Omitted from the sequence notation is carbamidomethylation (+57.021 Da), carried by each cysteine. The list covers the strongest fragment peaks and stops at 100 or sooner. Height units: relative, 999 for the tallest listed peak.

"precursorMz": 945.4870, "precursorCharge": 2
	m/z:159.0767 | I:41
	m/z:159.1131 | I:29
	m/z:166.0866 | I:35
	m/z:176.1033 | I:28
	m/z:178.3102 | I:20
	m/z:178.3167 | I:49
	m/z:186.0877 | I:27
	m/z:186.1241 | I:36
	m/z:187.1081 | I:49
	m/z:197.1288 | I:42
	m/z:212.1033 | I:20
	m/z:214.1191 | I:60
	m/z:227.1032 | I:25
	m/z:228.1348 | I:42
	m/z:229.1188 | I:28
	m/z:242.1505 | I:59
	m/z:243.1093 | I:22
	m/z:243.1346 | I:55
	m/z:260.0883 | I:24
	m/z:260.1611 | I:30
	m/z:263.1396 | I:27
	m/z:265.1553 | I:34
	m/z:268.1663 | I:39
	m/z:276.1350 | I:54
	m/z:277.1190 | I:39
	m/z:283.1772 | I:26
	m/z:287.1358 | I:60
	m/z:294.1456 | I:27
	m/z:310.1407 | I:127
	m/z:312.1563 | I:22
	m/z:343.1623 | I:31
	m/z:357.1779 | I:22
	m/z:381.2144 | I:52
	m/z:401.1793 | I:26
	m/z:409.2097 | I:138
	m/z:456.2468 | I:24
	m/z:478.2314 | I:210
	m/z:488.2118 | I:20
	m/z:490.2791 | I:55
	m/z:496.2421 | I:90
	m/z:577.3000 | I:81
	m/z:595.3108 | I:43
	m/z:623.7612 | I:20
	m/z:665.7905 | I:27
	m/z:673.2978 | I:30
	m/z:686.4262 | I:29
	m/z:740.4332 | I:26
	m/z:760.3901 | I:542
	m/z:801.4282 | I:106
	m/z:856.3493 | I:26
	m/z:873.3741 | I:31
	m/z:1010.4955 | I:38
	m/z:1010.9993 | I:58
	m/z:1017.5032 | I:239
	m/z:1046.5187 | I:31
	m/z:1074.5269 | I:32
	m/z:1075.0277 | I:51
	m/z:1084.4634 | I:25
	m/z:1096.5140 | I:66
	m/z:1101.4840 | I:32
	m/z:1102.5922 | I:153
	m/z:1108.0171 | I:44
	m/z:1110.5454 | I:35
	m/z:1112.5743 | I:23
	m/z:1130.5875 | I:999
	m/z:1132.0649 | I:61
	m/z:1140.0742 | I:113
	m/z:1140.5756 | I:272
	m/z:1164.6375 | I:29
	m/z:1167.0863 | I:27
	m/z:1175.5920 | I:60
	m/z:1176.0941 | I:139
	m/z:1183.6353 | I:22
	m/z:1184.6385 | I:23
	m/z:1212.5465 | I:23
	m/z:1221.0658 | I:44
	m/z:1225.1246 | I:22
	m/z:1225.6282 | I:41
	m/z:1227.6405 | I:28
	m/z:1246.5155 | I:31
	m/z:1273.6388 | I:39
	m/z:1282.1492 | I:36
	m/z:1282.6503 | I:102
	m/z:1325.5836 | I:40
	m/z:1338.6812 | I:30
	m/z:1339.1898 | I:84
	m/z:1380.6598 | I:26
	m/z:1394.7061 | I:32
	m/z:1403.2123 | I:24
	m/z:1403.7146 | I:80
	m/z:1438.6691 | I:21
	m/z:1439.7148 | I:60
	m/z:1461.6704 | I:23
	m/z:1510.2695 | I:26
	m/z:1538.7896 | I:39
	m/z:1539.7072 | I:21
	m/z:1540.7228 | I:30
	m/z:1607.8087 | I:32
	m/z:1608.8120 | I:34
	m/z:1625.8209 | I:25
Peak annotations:
y1+ 166.0866
y2+ 265.1553
y7+ 760.3901
b4+ 490.2791
b7+ 801.4282
b9+ 1017.5032
b10+ 1130.5875
b11+ 1227.6405
b13+ 1439.7148
b14+ 1538.7896
b15+ 1625.8209
b10-H2O+ 1112.5743
b15-H2O+ 1607.8087
a10+ 1102.5922
int(PPN(deam)) 310.1407
int(PVD) 312.1563
int(PPN(deam)V) 409.2097
int(PPN(deam)VS) 496.2421
int(PPN(deam)VSV) 595.3108
b15-H2O+ iso1 1608.8120
Putative peptide: RVSFPVDSELPPN(deam)VSVF (prob. 0.98)
Modifications: deamidation on N13
Molecular formula: C87H132N20O27
Calculated monoisotopic mass: 1888.9571 Da
Stretches of unproven order: R1-F4, P5-D7, S8-E9, P12-N13

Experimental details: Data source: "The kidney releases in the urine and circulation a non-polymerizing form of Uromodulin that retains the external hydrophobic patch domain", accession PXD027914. The sample is from Homo sapiens. Experimental condition: method: Orbitrap Fusion Lumos, chymotrypsin digest, EThcD. Proteins were proteolysed with chymotrypsin. Which fragmentation method? HCD.